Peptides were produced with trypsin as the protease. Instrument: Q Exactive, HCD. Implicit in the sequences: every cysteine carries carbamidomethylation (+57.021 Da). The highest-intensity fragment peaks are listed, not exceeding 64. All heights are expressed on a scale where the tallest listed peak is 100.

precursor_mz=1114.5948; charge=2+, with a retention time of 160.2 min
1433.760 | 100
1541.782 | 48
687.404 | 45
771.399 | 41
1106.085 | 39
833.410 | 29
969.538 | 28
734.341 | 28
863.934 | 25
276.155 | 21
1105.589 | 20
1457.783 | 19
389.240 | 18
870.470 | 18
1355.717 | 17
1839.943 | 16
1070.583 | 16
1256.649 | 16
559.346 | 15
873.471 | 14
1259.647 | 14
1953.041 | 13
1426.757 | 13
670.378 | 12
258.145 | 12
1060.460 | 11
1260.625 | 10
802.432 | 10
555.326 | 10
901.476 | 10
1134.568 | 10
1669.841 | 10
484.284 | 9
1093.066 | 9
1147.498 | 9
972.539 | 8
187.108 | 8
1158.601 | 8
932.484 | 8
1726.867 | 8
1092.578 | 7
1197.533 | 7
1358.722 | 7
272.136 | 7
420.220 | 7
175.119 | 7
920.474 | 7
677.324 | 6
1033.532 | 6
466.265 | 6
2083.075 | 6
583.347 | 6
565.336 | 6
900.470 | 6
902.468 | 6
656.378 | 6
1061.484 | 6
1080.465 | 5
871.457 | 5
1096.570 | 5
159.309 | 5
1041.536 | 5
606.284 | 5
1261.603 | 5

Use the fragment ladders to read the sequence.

The precursor is at m/z 1114.5948, its charge is 2+, and its neutral mass is 2227.175 Da.

y ladder from the C-terminus, baseline water + proton = 19.018:
y2 276.155: +257.137 = a gap, perhaps E + K, or R + T
y3 389.240: +113.085 = L/I
y5 559.346: +170.106 = a gap, perhaps A + V, or G + L/I
y6 687.404: +128.058 = Q
y7 802.432: +115.028 = D
y8 873.471: +71.039 = A
y9 972.539: +99.068 = V
y 1158.601: +186.062 = a gap, perhaps W, or A + D, or E + G
y 1259.647: +101.046 = T
y 1358.722: +99.075 = V
y 1457.783: +99.061 = V
Interval from the last y ion to the full peptide (MH+): 770.40 = residues not identified by this step

b fragments, read from the N-terminus, starting with one proton (1.007):
b2 272.136: +271.129 = a gap, perhaps D + R
b4 484.284: +212.148 = a gap, perhaps L/I + V
b5 555.326: +71.042 = A
b6 656.378: +101.052 = T
b7 771.399: +115.021 = D
b8 870.470: +99.071 = V
b9 969.538: +99.068 = V
b10 1070.583: +101.045 = T
b 1256.649: +186.066 = a gap, perhaps W, or A + D, or E + G
b 1355.717: +99.068 = V
b 1426.757: +71.040 = A
b 1541.782: +115.025 = D
b 1669.841: +128.059 = Q
b 1726.867: +57.026 = G
b 1839.943: +113.076 = L/I
b 1953.041: +113.098 = L/I
How far from the last b ion to MH+ minus water? 257.13 = a gap, perhaps A + W, or E + K, or R + T

Reading, N- to C-terminus: {271.129}{212.148}ATDVVT{186.066}VADQGLL{257.137} (unresolved stretches are given as masses). L = Leu or Ile.

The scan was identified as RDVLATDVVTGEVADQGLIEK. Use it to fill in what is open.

271.129 = RD (calculated 271.128)
212.148 = VL (calculated 212.152)
186.066 = GE (calculated 186.064)
257.137 = EK (calculated 257.138)
Total: 2227.170 Da calculated, 2227.175 Da from the precursor.

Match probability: 0.99
Identified fragments:
mz,ion
258.145,y2-H2O
272.136,b2
276.155,y2
389.240,y3
484.284,b4
555.326,b5
559.346,y5
656.378,b6
670.378,y6-NH3
687.404,y6
771.399,b7
802.432,y7
863.934,b17++
870.470,b8
873.471,y8
920.474,b18++
969.538,b9
972.539,y9
1041.536,b20++
1070.583,b10
1105.589,parent-H2O++
1106.085,parent-NH3++
1158.601,y11
1256.649,b12
1259.647,y12
1355.717,b13
1358.722,y13
1426.757,b14
1457.783,y14
1541.782,b15
1669.841,b16
1726.867,b17
1839.943,b18
1953.041,b19